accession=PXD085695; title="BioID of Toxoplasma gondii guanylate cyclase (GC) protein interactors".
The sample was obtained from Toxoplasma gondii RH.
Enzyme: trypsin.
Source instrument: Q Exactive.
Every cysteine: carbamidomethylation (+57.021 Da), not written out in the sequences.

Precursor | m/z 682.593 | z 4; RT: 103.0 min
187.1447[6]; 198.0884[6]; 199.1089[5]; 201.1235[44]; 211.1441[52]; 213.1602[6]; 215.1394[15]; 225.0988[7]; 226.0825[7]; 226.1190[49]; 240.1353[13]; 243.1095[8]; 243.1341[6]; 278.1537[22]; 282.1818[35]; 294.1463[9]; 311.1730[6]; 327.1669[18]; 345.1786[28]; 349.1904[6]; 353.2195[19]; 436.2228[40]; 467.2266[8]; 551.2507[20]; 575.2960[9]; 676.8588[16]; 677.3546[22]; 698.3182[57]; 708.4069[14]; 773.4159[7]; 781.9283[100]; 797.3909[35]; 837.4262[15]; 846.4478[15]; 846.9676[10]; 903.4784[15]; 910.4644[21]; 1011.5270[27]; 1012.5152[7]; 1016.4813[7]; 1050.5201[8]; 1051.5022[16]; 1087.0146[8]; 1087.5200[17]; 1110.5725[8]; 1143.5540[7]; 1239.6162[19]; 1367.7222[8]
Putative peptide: GSVTPLAAMCDEKKEVTLVFDSAMK (secure)
Mods: only the fixed ones | Molecular formula: C117H195N29O39S3 | Calculated monoisotopic mass: 2726.3329 Da | Explained intensity: 68% | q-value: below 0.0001
Peak labels: 187.1447 = int(TL-CO), 199.1089 = int(TP), 201.1235 = int(VT), 211.1441 = int(PL), 213.1602 = int(LV), 215.1394 = int(TL), 226.1190 = b3-H2O, 278.1537 = y2, 282.1818 = int(PLA), 327.1669 = b4-H2O, 345.1786 = b4, 349.1904 = y3, 353.2195 = int(PLAA), 436.2228 = y4, 551.2507 = y5, 677.3546 = b19+++, 698.3182 = y6, 797.3909 = y7, 910.4644 = y8, 1011.5270 = y9, 1051.5022 = y18++, 1087.0146 = y19++, 1087.5200 = y19++ isotope, 1110.5725 = y10, 1143.5540 = y20++, 1239.6162 = y11, 1367.7222 = y12